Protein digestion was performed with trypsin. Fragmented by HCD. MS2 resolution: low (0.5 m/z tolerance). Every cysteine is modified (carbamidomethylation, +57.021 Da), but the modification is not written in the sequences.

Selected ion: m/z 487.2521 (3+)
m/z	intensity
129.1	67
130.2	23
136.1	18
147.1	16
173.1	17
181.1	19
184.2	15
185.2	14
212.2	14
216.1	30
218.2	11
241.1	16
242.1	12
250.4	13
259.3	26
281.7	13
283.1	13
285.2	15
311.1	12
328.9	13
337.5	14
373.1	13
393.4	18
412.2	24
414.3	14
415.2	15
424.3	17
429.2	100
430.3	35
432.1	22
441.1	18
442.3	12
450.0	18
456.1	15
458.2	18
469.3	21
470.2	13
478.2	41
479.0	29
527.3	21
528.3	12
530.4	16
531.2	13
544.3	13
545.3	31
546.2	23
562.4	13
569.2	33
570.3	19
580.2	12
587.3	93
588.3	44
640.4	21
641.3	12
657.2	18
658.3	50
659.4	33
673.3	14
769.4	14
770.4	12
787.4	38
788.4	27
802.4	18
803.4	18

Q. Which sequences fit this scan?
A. SKESLQEAGTPNAK, very strong, 99%

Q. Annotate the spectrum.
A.
  129.1 y1-H2O
  147.1 y1
  173.1 b3^2
  216.1 b2
  218.2 y2
  412.2 y4-NH3
  415.2 b4-NH3
  429.2 y4
  430.3 y4 isotope
  432.1 b4
  458.2 y9^2 or y13^3
  527.3 b5-H2O
  530.4 y5
  545.3 b5
  587.3 y6
  588.3 y6 isotope
  658.3 y7
  673.3 b6
  787.4 y8
  802.4 b7

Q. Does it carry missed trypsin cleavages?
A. Missed sites: 1, after K2.

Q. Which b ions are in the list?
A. b2, b3, b4, b5, b6 and b7.

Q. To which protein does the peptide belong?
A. Monocarboxylate transporter 1 (A0A480XCC1), residues 210 to 223; the same sequence is also encoded elsewhere (other genes: 3).

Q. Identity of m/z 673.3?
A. It is b6 at m/z 673.3: the first 6 residues (SKESLQ), charge 1+.